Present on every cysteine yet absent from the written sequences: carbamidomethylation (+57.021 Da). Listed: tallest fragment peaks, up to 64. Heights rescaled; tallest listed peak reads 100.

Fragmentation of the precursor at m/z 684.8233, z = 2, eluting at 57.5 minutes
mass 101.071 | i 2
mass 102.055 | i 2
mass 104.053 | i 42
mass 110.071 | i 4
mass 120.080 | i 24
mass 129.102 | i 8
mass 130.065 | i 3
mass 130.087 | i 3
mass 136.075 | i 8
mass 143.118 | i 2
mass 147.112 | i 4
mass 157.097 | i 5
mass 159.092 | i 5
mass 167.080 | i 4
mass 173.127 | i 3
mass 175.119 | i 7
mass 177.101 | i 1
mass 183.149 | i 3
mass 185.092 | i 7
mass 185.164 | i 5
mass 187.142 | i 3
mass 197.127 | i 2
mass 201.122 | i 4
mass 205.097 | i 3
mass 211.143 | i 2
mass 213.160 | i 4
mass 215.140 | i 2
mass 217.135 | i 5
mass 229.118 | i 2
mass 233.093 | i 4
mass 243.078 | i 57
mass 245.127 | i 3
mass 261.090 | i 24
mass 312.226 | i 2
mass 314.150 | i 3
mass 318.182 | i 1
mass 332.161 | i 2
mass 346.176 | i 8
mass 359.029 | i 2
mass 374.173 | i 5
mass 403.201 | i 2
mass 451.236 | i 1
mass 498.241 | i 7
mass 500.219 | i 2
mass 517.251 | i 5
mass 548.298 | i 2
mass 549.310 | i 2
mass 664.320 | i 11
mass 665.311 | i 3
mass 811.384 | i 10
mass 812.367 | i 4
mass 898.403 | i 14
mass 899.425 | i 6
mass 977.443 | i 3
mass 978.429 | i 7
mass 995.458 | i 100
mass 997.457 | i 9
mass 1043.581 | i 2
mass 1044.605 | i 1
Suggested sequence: [Acetyl]-SMIPSFFNNNR (secure, 99%)
Modified residues: acetylation on the N-terminus; Elemental formula: C60H89N17O18S; Theoretical neutral mass: 1367.6292 Da; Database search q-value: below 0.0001; Source protein: 17.6 kDa class I heat shock protein 2 (HSP17.6B, Q9ZW31); Protein's organism: Arabidopsis thaliana; Observed mass: 1367.632 Da; Residues the ladder does not order: S1-M2
Fragment annotation:
- 102.06: a1
- 104.05: immonium M
- 120.08: immonium F
- 157.10: internal-PS-CO
- 167.08: internal-PS-H2O
- 175.12: y1
- 183.15: internal-IP-CO
- 185.09: internal-PS
- 211.14: internal-IP
- 233.09: a2
- 243.08: b2-H2O
- 261.09: b2
- 314.15: internal-PSF-H2O
- 332.16: internal-PSF
- 346.18: a3
- 374.17: b3
- 403.20: y3
- 498.24: y8 2+
- 500.22: y4-NH3
- 517.25: y4
- 664.32: y5
- 811.38: y6
- 898.40: y7
- 977.44: y8-H2O
- 978.43: y8-NH3
- 995.46: y8

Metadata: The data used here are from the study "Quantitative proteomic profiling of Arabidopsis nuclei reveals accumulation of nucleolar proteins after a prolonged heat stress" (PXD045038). Source organism: Arabidopsis thaliana. Conditions of this sample: strain: Col-0; material: seedling nuclei; time: 15-day-old seedlings; medium: MS medium with 1% sucrose; extract: nuclear protein extract. The digestion used trypsin. The spectra were recorded on Q Exactive Plus.